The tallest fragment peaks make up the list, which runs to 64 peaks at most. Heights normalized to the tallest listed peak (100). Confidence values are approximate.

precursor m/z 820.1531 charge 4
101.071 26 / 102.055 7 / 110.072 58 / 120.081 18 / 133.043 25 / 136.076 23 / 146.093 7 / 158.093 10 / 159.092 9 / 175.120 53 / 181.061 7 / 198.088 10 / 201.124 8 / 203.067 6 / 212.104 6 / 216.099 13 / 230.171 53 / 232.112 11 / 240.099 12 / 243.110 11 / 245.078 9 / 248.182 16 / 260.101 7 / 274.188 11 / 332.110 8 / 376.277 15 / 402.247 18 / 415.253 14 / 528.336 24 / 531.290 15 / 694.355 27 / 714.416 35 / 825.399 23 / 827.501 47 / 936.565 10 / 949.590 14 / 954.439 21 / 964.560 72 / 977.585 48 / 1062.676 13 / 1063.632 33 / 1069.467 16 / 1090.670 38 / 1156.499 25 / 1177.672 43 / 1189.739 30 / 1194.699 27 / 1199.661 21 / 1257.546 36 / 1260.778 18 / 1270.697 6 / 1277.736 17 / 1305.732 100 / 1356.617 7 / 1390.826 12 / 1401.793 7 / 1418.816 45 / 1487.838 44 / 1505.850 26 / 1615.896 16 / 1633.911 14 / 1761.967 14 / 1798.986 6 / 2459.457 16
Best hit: [+229.1629]-NALWLHVNQLSQQC[+57.0215]VTSDEMYEQVR
Assignment confidence: 0.99
Molecular formula: C138[13C]4H222N39[15N]O45S2
Calculated mass: 3276.5859 Da
Bond coverage: 23 of 24
Species: Homo sapiens
Precursor neutral mass: 3276.583 Da
Residues the ladder does not order: N1-A2
Peak labels: 175.12 y1 +R, 274.19 y2 +V, 402.25 y3 +Q, 531.29 y4 +E, 694.36 y5 +Y, 825.40 y6 +M, 954.44 y7 +E, 1069.47 y8 +D, 1156.50 y9 +S, 1257.55 y10 +T, 1356.62 y11 +V, 415.25 b2 +[+229.1629]-NA, 528.34 b3 +L, 714.42 b4 +W, 827.50 b5 +L, 964.56 b6 +H, 1063.63 b7 +V, 1177.67 b8 +N, 1305.73 b9 +Q, 1418.82 b10 +L, 1505.85 b11 +S, 1633.91 b12 +Q, 1761.97 b13 +Q, 158.09 y1-NH3, 1401.79 b10-NH3, 1487.84 b11-H2O, 1615.90 b12-H2O, 936.57 a6, 1277.74 a9, 1390.83 a10, 198.09 internal-SQ-H2O, 201.12 internal-LS, 203.07 internal-SD, 216.10 internal-SQ, 243.11 internal-NQ, 245.08 internal-DE, 332.11 internal-SDE, 101.07 imm(Q), 102.06 imm(E), 110.07 imm(H), 133.04 imm(C(cam)), 136.08 imm(Y), 159.09 imm(W), 230.17 intact tag

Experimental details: Organism: Homo sapiens. The protease here was trypsin. Mass spectrometer: Q Exactive HF-X. Fragment peaks have been charge-reduced to 1+ wherever their charge could be determined.